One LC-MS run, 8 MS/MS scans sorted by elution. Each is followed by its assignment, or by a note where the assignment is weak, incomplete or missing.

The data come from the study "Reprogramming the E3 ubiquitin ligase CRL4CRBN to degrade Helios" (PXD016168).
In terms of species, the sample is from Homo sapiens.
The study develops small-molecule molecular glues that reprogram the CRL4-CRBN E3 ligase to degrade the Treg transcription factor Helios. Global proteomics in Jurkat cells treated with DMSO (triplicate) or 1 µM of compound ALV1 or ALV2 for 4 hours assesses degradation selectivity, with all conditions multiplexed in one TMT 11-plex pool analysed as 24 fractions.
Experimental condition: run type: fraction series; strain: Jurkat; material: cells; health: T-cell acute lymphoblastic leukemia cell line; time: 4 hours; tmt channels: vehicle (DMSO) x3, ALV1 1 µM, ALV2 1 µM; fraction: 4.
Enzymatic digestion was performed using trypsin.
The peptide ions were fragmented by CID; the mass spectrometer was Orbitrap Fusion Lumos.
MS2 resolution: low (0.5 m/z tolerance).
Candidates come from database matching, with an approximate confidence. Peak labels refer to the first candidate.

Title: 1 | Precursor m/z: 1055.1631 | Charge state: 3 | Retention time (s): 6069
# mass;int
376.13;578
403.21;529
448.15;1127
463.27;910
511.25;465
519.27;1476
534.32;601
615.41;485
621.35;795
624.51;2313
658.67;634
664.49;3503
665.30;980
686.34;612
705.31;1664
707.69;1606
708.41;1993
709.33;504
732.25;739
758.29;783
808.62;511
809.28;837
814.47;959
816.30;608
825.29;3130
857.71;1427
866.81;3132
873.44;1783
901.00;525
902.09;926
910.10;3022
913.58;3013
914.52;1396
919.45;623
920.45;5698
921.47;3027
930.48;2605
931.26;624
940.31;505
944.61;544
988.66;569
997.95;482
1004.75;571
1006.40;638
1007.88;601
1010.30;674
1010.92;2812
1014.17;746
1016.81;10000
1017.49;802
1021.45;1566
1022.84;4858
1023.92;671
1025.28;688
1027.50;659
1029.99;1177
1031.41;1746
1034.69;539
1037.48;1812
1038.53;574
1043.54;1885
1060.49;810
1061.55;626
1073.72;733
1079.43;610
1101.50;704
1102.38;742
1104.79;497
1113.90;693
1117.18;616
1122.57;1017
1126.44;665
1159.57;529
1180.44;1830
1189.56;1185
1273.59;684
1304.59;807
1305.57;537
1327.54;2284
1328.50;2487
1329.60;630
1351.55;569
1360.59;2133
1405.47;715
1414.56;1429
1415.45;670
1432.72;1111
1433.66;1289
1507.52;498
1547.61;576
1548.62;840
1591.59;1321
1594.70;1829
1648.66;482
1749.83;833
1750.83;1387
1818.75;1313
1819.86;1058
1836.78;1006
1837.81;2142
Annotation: 376.13 -> y1, 463.27 -> y2, 511.25 -> y8^2, 534.32 -> y3, 621.35 -> y4, 624.51 -> y10^2, 686.34 -> b4, 708.41 -> y5, 758.29 -> y12^2, 809.28 -> y13^2, 814.47 -> b5, 825.29 -> b13^2, 866.81 -> y14^2, 902.09 -> y15^2, 910.10 -> b15-98^2, 913.58 -> b6, 914.52 -> b6 M+1, 920.45 -> y7, 921.47 -> y7 M+1, 930.48 -> y16^2, 1021.45 -> y8, 1022.84 -> parent-98^3, 1043.54 -> b7-17 or y18-18^2, 1060.49 -> b7, 1061.55 -> b7 M+1, 1073.72 -> b18-98^2, 1189.56 -> b8, 1304.59 -> b9, 1305.57 -> b9 M+1, 1360.59 -> y23^2, 1414.56 -> y11, 1415.45 -> y11 M+1, 1432.72 -> b11, 1547.61 -> b12, 1648.66 -> b13, 1749.83 -> b14, 1818.75 -> b15-98, 1819.86 -> b15-98 M+1
Proposed sequence: (+229.16)-QSQIQVFEDGADTTS(+79.97)PETPDSSASK(+229.16) - fairly confident; or (+229.16)-QSQIQVFEDGADTTSPET(+79.97)PDSSASK(+229.16) - doubtful
The site of the modification is ambiguous.
Mods: a TMT 6/10/11-plex tag on the N-terminus, phosphorylation on S15 and a TMT 6/10/11-plex tag on K25 | Monoisotopic mass: 3162.4648 Da | Precursor mass error: +0.9 ppm | Bond coverage: 20 of 24 | Observed mass: 3162.467 Da | Residues whose order the peaks leave open: Q1-S2, Q3-I4, P16-E17, P19-D20

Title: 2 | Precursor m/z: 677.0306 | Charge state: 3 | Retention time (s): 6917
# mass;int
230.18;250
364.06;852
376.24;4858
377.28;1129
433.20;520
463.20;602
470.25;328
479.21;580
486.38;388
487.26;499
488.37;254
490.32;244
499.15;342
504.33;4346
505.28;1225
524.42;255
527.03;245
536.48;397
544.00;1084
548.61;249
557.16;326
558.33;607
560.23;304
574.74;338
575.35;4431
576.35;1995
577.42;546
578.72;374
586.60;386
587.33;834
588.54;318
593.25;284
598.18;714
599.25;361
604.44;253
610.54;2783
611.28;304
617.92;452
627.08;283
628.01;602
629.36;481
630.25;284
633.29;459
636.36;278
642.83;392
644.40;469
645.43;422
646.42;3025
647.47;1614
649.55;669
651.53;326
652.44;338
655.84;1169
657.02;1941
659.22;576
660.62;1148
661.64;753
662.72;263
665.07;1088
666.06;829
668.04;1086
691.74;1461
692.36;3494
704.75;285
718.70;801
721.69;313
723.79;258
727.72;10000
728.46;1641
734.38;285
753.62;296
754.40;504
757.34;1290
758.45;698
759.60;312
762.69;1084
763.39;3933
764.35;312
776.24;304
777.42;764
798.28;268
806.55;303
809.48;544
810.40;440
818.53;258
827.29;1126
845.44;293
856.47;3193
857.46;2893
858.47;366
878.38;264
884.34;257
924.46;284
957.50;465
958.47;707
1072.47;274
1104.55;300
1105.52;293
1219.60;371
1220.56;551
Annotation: 376.24 -> y1, 377.28 -> y1 M+1, 487.26 -> y2-17, 504.33 -> y2, 505.28 -> y2 M+1, 544.00 -> b8-18^2, 558.33 -> y3-17, 575.35 -> y3, 576.35 -> y3 M+1, 610.54 -> b9^2, 629.36 -> y4-17, 636.36 -> y9^2, 644.40 -> b4, 646.42 -> y4, 647.47 -> y4 M+1, 691.74 -> b10^2, 727.72 -> b11^2, 757.34 -> b5, 758.45 -> b5 M+1, 762.69 -> b12^2, 809.48 -> y5, 827.29 -> b13^2, 856.47 -> b6, 924.46 -> y6, 957.50 -> b7, 1104.55 -> b8, 1219.60 -> b9
Proposed sequence: (+229.16)-ADLDIVTM(+15.99)DYAAQK(+229.16) isolated at M+1 - confident
Mods: a TMT 6/10/11-plex tag on the N-terminus, oxidation on M8 and a TMT 6/10/11-plex tag on K14 | Monoisotopic mass: 2027.0651 Da | Bond coverage: 10 of 13 | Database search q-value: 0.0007 | Observed mass: 2028.070 Da (M+1 peak) | Residues whose order the peaks leave open: A1-D4

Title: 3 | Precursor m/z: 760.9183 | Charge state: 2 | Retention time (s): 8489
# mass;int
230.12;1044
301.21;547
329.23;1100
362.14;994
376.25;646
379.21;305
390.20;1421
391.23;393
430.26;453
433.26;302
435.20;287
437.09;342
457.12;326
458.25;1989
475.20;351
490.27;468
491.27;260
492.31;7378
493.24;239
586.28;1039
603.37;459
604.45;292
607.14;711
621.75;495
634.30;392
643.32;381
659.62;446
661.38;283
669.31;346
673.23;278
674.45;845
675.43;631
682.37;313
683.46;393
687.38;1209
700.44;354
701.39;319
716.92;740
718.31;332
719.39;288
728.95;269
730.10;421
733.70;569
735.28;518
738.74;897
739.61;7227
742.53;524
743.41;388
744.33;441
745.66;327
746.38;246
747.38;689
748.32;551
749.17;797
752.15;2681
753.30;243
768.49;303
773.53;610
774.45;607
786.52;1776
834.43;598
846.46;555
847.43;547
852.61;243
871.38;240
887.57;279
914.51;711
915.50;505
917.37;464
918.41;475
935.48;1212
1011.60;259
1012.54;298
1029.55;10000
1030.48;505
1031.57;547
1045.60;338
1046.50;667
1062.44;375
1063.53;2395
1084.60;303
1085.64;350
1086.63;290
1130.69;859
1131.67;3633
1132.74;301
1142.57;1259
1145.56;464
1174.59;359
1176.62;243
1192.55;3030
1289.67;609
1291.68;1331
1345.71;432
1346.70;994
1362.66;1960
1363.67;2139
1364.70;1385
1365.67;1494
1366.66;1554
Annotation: 301.21 -> a1, 329.23 -> b1, 362.14 -> y3-17, 379.21 -> y3, 430.26 -> a2, 458.25 -> b2, 492.31 -> y4, 493.24 -> y4 M+1, 586.28 -> b3, 669.31 -> b4-18, 687.38 -> b4, 718.31 -> y6-17, 735.28 -> y6, 752.15 -> parent-18^2, 768.49 -> b5-18, 786.52 -> b5, 834.43 -> y7, 914.51 -> b6, 915.50 -> b6 M+1, 918.41 -> y8-17, 935.48 -> y8, 1011.60 -> b7-18, 1012.54 -> b7-17, 1029.55 -> b7, 1030.48 -> b7 M+1, 1045.60 -> y9-18, 1046.50 -> y9-17, 1063.53 -> y9, 1142.57 -> b8, 1174.59 -> y10-18, 1192.55 -> y10, 1289.67 -> b9, 1346.70 -> b10
Proposed sequence: (+229.16)-VQ(+0.98)QTVQDLFGR - confident
Mods: a TMT 6/10/11-plex tag on the N-terminus and deamidation on Q2 | Monoisotopic mass: 1519.8197 Da | Precursor mass error: +1.5 ppm | Bond coverage: 10 of 10 | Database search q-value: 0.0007 | Observed mass: 1519.822 Da | Residues whose order the peaks leave open: none

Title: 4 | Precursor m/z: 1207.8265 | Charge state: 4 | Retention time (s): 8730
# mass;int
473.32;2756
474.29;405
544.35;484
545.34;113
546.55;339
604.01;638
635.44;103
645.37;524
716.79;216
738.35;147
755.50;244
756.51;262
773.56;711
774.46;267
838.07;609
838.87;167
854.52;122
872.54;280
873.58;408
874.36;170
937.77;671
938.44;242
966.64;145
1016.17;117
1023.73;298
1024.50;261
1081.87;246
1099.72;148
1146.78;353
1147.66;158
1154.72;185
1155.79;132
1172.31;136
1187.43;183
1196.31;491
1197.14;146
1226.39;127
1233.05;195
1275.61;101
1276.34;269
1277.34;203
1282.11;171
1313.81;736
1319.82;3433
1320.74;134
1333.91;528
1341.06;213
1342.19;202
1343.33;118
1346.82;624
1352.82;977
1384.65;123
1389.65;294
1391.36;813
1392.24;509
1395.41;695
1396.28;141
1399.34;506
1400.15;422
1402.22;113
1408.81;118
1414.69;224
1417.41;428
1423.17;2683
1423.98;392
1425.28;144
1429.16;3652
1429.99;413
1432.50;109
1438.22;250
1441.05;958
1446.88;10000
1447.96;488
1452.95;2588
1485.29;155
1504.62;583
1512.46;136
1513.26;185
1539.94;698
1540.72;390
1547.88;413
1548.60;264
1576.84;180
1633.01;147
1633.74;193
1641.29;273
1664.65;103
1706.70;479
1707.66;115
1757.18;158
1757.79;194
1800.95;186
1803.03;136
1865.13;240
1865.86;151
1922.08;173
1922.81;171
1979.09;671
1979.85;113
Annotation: 473.32 -> y2, 474.29 -> y2 M+1, 544.35 -> y3, 545.34 -> y3 M+1, 546.55 -> b5^2, 604.01 -> b6^2, 645.37 -> y4, 755.50 -> y5-18, 756.51 -> y5-17, 838.07 -> b10^2, 872.54 -> y6, 873.58 -> b11^2, 1023.73 -> b14^2, 1399.34 -> b20^2, 1414.69 -> b8-18, 1865.13 -> b29^2
Proposed sequence: (+229.16)-EFEVK(+229.16)DPELEAQGDDM(+15.99)VC(+57.02)DDPEAGEMTSENLVQTAPK(+229.16) isolated at M+1 - fairly confident; or (+229.16)-EFEVK(+229.16)DPELEAQGDDMVC(+57.02)DDPEAGEM(+15.99)TSENLVQTAPK(+229.16) isolated at M+1 - doubtful
The site of the modification is ambiguous.
Mods: a TMT 6/10/11-plex tag on the N-terminus, a TMT 6/10/11-plex tag on K5, oxidation on M16, carbamidomethylation on C18 and a TMT 6/10/11-plex tag on K37 | Monoisotopic mass: 4826.2705 Da | Bond coverage: 11 of 36 | Observed mass: 4827.277 Da (M+1 peak) | Residues whose order the peaks leave open: E1-K5, P7-E10, Q12-D14, D15-D20, P21-E29, N30-L31, V32-Q33, P36-K37

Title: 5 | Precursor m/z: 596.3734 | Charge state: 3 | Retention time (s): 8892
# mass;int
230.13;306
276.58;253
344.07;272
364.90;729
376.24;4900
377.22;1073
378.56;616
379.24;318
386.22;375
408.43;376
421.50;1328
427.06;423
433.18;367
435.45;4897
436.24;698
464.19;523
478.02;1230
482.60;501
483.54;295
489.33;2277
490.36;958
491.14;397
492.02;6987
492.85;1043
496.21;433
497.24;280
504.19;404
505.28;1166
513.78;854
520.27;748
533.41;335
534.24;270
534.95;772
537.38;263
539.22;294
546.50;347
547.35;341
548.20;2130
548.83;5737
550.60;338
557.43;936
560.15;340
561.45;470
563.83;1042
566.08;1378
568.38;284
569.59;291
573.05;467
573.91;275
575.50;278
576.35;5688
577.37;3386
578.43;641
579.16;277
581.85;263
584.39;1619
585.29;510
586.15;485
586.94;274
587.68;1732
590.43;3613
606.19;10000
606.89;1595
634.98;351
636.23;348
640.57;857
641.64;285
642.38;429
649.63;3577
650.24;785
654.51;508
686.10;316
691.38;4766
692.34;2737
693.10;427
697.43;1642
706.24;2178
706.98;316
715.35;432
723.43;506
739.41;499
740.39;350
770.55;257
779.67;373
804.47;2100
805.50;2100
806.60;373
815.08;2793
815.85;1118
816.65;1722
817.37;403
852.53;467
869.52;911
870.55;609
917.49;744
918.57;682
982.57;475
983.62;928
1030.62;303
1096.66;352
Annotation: 376.24 -> y1, 377.22 -> y1 M+1, 386.22 -> b1, 435.45 -> b5^2, 489.33 -> y2, 490.36 -> y2 M+1, 492.02 -> b6^2, 548.83 -> b7^2, 563.83 -> y8-17^2 or y8-18^2, 576.35 -> y3, 606.19 -> b8^2, 640.57 -> b9-18^2, 649.63 -> b9^2, 691.38 -> y4, 692.34 -> y4 M+1, 706.24 -> b10^2, 739.41 -> b4-17, 804.47 -> y5, 869.52 -> b5, 870.55 -> b5 M+1, 917.49 -> y6, 982.57 -> b6, 1030.62 -> y7
Proposed sequence: (+229.16)-RPC(+57.02)ILILDSLK(+229.16) isolated at M+1 - confident
Mods: a TMT 6/10/11-plex tag on the N-terminus, carbamidomethylation on C3 and a TMT 6/10/11-plex tag on K11 | Monoisotopic mass: 1785.0952 Da | Bond coverage: 8 of 10 | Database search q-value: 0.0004 | Observed mass: 1786.098 Da (M+1 peak) | Residues whose order the peaks leave open: P2-I4

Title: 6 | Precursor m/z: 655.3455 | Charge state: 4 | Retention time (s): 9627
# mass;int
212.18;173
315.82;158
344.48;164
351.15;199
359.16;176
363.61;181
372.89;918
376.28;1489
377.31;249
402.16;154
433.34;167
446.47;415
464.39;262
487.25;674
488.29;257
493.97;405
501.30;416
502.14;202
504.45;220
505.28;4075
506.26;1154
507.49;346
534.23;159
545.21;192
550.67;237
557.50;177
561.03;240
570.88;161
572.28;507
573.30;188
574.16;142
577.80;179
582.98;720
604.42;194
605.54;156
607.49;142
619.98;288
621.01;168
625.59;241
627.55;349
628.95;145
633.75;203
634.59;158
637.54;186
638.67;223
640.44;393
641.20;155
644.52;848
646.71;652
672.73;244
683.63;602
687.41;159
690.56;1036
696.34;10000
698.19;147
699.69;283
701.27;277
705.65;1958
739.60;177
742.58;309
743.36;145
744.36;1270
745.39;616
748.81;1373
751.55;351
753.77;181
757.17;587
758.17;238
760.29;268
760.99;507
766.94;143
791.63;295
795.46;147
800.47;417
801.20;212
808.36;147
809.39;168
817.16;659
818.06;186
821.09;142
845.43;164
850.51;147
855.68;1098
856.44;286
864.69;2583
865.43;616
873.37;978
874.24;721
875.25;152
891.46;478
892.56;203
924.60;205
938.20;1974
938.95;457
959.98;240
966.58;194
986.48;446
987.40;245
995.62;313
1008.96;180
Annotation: 372.89 -> y5^2, 376.28 -> y1, 377.31 -> y1 M+1, 487.25 -> y2-18, 501.30 -> b3, 505.28 -> y2, 506.26 -> y2 M+1, 572.28 -> b4, 573.30 -> b4 M+1, 696.34 -> y10^2, 701.27 -> b5, 744.36 -> y5, 745.39 -> y5 M+1, 800.47 -> b13^2, 855.68 -> b14-18^2, 864.69 -> b14^2 or y13-18^2, 873.37 -> b7, 891.46 -> y6, 892.56 -> y6 M+1, 938.20 -> b15^2, 986.48 -> b8, 987.40 -> b8 M+1
Proposed sequence: (+229.16)-GDVAEGDLIEHFSQFGT(-18.01)VEK(+229.16) - fairly confident
Mods: a TMT 6/10/11-plex tag on the N-terminus, dehydration on T17 and a TMT 6/10/11-plex tag on K20 | Monoisotopic mass: 2617.3430 Da | Precursor mass error: +3.8 ppm | Bond coverage: 11 of 19 | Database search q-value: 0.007 | Observed mass: 2617.353 Da | Residues whose order the peaks leave open: G1-V3, G6-D7, I9-E10, H11-S13, G16-V18

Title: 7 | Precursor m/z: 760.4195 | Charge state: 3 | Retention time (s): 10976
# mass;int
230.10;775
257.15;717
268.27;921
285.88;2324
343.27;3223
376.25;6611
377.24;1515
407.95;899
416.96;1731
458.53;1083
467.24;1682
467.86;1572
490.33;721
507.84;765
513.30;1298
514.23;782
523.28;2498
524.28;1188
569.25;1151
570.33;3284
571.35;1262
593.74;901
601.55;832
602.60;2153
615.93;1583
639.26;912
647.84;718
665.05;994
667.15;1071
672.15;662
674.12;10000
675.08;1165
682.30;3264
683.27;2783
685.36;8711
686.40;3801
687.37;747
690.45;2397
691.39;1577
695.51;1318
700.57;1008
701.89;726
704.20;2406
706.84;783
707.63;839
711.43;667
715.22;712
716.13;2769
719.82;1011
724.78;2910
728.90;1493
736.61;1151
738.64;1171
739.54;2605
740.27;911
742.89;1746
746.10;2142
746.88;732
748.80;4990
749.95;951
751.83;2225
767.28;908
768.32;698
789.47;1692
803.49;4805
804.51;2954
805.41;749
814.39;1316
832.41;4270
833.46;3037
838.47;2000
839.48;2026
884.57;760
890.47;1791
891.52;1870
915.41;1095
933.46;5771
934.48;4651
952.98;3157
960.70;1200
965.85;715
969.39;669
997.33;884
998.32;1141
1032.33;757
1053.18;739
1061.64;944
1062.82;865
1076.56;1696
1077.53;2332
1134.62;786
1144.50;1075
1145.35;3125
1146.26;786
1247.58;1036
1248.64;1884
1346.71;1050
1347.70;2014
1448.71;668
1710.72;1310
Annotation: 257.15 -> y2^2, 285.88 -> y3^2, 343.27 -> b1, 376.25 -> y1, 377.24 -> y1 M+1, 467.24 -> y6^2, 490.33 -> b2, 513.30 -> y2, 570.33 -> y3, 571.35 -> y3 M+1, 602.60 -> y9^2, 665.05 -> b11-18^2, 667.15 -> y10^2, 674.12 -> b11^2, 685.36 -> y4, 686.40 -> y4 M+1, 690.45 -> b4, 695.51 -> y11^2, 803.49 -> b5, 804.51 -> b5 M+1, 814.39 -> y5-18, 832.41 -> y5, 890.47 -> b6, 933.46 -> y6, 952.98 -> b16^2, 969.39 -> y16^2, 1076.56 -> b8, 1247.58 -> b10, 1346.71 -> b11
Proposed sequence: (+229.16)-IFSLLSGEGNVTFN(+0.98)GHK(+229.16) - confident
Mods: a TMT 6/10/11-plex tag on the N-terminus, deamidation on N14 and a TMT 6/10/11-plex tag on K17 | Monoisotopic mass: 2278.2363 Da | Precursor mass error: +0.2 ppm | Bond coverage: 14 of 16 | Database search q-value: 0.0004 | Observed mass: 2278.237 Da | Residues whose order the peaks leave open: S3-L4, G9-N10

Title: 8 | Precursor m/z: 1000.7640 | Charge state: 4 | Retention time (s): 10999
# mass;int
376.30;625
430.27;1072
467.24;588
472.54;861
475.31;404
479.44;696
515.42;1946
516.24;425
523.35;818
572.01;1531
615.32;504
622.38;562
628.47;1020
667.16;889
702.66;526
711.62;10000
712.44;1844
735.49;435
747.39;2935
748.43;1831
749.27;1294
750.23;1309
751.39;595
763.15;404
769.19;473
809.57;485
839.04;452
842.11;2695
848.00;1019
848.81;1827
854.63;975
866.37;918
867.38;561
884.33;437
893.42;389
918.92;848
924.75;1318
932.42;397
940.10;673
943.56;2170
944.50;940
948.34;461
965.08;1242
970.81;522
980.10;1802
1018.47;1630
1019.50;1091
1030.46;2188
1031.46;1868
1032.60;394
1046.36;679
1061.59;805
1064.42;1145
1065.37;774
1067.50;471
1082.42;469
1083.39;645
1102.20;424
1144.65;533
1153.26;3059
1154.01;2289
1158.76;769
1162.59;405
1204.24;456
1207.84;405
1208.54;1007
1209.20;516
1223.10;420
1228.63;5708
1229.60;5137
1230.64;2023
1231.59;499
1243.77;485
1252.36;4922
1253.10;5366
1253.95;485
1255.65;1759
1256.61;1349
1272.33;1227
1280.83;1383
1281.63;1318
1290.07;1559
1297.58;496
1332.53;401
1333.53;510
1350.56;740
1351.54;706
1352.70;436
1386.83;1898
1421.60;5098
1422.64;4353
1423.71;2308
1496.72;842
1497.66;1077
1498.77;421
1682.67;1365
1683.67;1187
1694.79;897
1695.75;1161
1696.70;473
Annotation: 376.30 -> y1, 430.27 -> b2, 475.31 -> y2, 711.62 -> y10^2, 747.39 -> b5, 748.43 -> b5 M+1, 848.00 -> y13^2 or b15^2, 940.10 -> y15^2, 943.56 -> y6, 944.50 -> y6 M+1, 1018.47 -> b8, 1019.50 -> b8 M+1, 1030.46 -> y7, 1153.26 -> y19^2 or b21^2, 1228.63 -> b10, 1229.60 -> b10 M+1, 1252.36 -> y21^2, 1280.83 -> b24-18^2, 1290.07 -> b24^2, 1421.60 -> y10, 1422.64 -> y10 M+1, 1496.72 -> b13, 1694.79 -> y13, 1695.75 -> y13 M+1
Proposed sequence: (+229.16)-SIPGYPSSPLPGNPTPPMTPSSSVPYMSPNQEVK(+229.16) isolated at M+1 - tentative; or (+229.16)-SIPGYPSSPLPGN(+0.98)PTPPMTPSSSVPYMSPNQEVK(+229.16) - doubtful; or (+229.16)-SIPGYPSSPLPGNPTPPMTPSSSVPYMSPN(+0.98)QEVK(+229.16) - doubtful
Deamidation and a 13C precursor both add about 1 Da.
Observed mass: 3999.027 Da (M+1 peak)